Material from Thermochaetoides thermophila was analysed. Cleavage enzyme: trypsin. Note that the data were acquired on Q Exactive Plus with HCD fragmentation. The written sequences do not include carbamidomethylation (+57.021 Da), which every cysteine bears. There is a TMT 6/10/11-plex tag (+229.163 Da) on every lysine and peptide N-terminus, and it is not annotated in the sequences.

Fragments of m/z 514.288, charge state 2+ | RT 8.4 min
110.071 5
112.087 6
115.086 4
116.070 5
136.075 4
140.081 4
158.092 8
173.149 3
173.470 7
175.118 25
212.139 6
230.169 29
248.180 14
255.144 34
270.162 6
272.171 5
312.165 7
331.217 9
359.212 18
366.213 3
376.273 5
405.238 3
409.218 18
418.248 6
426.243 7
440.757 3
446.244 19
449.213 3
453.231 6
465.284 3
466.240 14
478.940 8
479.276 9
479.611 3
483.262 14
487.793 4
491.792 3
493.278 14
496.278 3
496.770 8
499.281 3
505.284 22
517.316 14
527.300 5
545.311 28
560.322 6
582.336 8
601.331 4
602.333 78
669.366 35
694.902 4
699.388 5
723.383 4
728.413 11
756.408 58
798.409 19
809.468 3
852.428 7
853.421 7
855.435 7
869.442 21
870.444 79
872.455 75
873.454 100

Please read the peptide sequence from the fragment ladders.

The uncharged mass of the precursor at m/z 514.288 (2+) is 1026.561 Da.

y fragments, read from the C-terminus, starting with one water and one proton (19.018):
y1 175.118: +156.100 = R
y2 272.171: +97.053 = P
y4 426.243: +154.072 = maybe G + P; order not shown
y5 483.262: +57.019 = G
y6 582.336: +99.074 = V
y7 669.366: +87.030 = S
Step from the final y ion to the whole peptide (MH+): 358.20 = E with the terminal +229.16

The b-ion series, read from the N-terminus, with a start of 1.007 (one proton):
b1 359.212: +358.205 = E with the terminal +229.16
b2 446.244: +87.032 = S
b3 545.311: +99.067 = V
b4 602.333: +57.022 = G
b5 699.388: +97.055 = P
b6 756.408: +57.020 = G
From the last b ion to the whole peptide (MH+ - H2O): 253.15 = maybe P + R; order not shown

The peptide in the match is ESVGPGPR, at 1026.566 Da by calculation.

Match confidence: high, 99%
Ions assigned:
mz,ion
175.118,y(1)
272.171,y(2)
426.243,y(4)
483.262,y(5)
582.336,y(6)
669.366,y(7)
359.212,b(1)
446.244,b(2)
545.311,b(3)
602.333,b(4)
699.388,b(5)
756.408,b(6)
158.092,y(1)-NH3
255.144,y(2)-NH3
312.165,y(3)-NH3
409.218,y(4)-NH3
466.240,y(5)-NH3
527.300,b(3)-H2O
331.217,a(1)
418.248,a(2)
517.316,a(3)
728.413,a(6)
505.284,parent-H2O²⁺
112.087,R-NH3 immonium
230.169,cleaved tag